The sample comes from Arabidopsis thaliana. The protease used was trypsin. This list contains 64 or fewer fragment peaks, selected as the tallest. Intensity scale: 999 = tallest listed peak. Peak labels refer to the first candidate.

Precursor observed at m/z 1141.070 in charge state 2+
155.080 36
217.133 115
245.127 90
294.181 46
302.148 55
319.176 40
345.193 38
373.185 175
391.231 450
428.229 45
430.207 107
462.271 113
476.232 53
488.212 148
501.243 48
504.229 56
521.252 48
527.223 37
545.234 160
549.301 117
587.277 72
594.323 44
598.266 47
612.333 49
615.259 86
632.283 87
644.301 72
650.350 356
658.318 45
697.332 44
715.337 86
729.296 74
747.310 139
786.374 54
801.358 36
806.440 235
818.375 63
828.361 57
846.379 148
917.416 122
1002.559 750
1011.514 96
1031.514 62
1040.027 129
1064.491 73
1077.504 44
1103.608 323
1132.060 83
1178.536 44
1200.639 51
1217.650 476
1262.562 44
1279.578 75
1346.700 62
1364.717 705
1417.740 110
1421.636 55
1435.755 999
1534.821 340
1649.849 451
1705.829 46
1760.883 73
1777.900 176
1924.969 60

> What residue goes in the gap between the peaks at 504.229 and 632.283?
Spacing 128.054 -> glutamine (Q), residue mass 128.059.

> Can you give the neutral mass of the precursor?
First m/z − 1.00728, then × 2: 2280.125 Da.

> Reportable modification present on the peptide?
Modifications to report: none.

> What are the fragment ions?
int(GP) 155.080
int(PF-CO) 217.133
int(PF) 245.127
y2+ 294.181
int(GPF) 302.148
int(PFQ) 373.185
y3+ 391.231
int(GPFQ) 430.207
y4+ 462.271
a5+ 476.232
int(PFQD) 488.212
b5+ 504.229
y5+ 549.301
int(PFQDV) 587.277
b6-NH3+ 615.259
b6+ 632.283
y6+ 650.350
int(PFQDVA) 658.318
b7-H2O+ 729.296
b7+ 747.310
y8+ 806.440
b8-H2O+ 828.361
b8+ 846.379
b9+ 917.416
y10+ 1002.559
y19++ 1011.514
y20-NH3++ 1031.514
y20++ 1040.027
b10+ 1064.491
y11+ 1103.608
precursor-H2O++ 1132.060
b11+ 1178.536
y12+ 1217.650
b12+ 1279.578
y13-H2O+ 1346.700
y13+ 1364.717
y14-H2O+ 1417.740
y14+ 1435.755
y15+ 1534.821
y16+ 1649.849
y17-NH3+ 1760.883
y17+ 1777.900
y18+ 1924.969

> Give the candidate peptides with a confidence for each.
#1 MAGPFQDVAFNTPVGVTSAPFK, probability 99%

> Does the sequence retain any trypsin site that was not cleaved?
No.

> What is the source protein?
Peptidyl-prolyl cis-trans isomerase (At1g26550, A0A178WE75), residues 106 to 127.

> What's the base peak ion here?
The ion observed at m/z 1435.755 is y14+. It represents the last 14 residues (AFNTPVGVTSAPFK), charge 1+.

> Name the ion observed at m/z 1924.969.
Identity of m/z 1924.969: y18+ - the last 18 residues (FQDVAFNTPVGVTSAPFK), charge 1+.